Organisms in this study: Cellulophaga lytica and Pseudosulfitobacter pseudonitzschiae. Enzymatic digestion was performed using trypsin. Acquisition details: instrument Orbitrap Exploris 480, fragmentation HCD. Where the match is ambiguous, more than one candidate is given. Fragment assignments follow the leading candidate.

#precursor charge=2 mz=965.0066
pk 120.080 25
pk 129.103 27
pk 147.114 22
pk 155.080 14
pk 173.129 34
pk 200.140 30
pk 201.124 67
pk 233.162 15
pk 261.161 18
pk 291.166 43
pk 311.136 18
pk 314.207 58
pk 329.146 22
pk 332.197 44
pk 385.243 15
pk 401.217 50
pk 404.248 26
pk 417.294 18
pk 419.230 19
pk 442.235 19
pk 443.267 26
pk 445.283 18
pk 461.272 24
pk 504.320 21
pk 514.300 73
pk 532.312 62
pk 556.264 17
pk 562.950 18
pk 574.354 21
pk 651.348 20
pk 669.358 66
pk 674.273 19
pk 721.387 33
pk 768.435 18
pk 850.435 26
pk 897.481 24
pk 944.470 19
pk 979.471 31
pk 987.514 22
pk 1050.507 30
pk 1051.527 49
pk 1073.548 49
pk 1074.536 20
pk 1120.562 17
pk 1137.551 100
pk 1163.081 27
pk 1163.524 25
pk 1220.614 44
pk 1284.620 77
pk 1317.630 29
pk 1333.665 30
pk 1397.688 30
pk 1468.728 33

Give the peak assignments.
147.11  y1
291.17  y3
404.25  y4
574.35  y6
721.39  y7
850.44  y8
979.47  y9
1050.51  y10
1137.55  y11
1284.62  y12
1397.69  y13
1468.73  y14
201.12  b2
314.21  b3
461.27  b4
532.31  b5
129.10  y1-H2O
1073.55  y11-CH4SO
1220.61  y12-CH4SO
443.27  b4-H2O
514.30  b5-H2O
173.13  a2
504.32  a5
233.16  internal IF-CO
261.16  internal IF
332.20  internal IFA
419.23  internal ALFS
445.28  internal IIFA
120.08  immonium F

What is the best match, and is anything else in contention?
SIIFALFSAEEM(+15.99)GLLGSK [99%]

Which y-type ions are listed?
y1, y3, y4, y6, y7, y8, y9, y10, y11, y12, y13 and y14.

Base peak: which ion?
The signal at m/z 1137.551 corresponds to y11, namely the last 11 residues (SAEEMGLLGSK), charge 1+.

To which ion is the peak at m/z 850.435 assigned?
That's y8 at m/z 850.435, in other words the last 8 residues (EMGLLGSK), charge 1+.